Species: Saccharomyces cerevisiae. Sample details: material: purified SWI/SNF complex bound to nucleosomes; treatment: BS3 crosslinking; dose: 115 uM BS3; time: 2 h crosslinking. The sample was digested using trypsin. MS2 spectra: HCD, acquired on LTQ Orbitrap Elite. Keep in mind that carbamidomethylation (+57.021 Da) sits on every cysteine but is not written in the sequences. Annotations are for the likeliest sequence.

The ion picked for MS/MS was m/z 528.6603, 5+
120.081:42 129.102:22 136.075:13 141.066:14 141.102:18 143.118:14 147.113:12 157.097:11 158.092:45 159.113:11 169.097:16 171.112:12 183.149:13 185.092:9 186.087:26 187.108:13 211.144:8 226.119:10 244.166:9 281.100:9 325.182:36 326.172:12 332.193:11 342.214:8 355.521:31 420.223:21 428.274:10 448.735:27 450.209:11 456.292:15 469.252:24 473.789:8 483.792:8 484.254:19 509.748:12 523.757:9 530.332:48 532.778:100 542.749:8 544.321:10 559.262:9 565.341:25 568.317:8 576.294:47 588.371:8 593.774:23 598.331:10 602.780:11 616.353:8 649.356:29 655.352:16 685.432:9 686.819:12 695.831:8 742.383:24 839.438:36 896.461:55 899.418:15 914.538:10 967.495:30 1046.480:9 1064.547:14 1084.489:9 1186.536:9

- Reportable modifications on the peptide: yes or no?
  No modification to report.

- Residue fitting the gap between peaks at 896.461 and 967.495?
  The match is alanine (A): gap 71.034, residue mass 71.037.

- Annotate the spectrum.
  147.113 is y(1), 332.193 is y(3), 469.252 is y(4), 568.317 is y(5), 655.352 is y(6), 742.383 is y(7), 839.438 is y(8), 420.223 is y(8)++, 896.461 is y(9), 448.735 is y(9)++, 967.495 is y(10), 484.254 is y(10)++, 1064.547 is y(11), 532.778 is y(11)++, 355.521 is y(11)+++, 576.294 is y(12)++, 186.087 is b(2), 1084.489 is b(10), 542.749 is b(10)++, 129.102 is y(1)-H2O, 158.092 is a(2), 141.102 is internal AP-CO, 157.097 is internal SP-CO, 159.113 is internal SV-CO, 169.097 is internal AP, 183.149 is internal PL-CO, 185.092 is internal SP, 187.108 is internal SV, 211.144 is internal PL, 226.119 is internal PAG, 326.172 is internal PLD, 120.081 is imm(F)

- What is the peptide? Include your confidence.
  NAPLDSKDENFASVSPAGPSSVHNAK - 0.99

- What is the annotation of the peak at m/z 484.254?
  mz=484.254; ion=y(10)++; description=the last 10 residues (AGPSSVHNAK), charge 2+

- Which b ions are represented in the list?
  b2 and b10.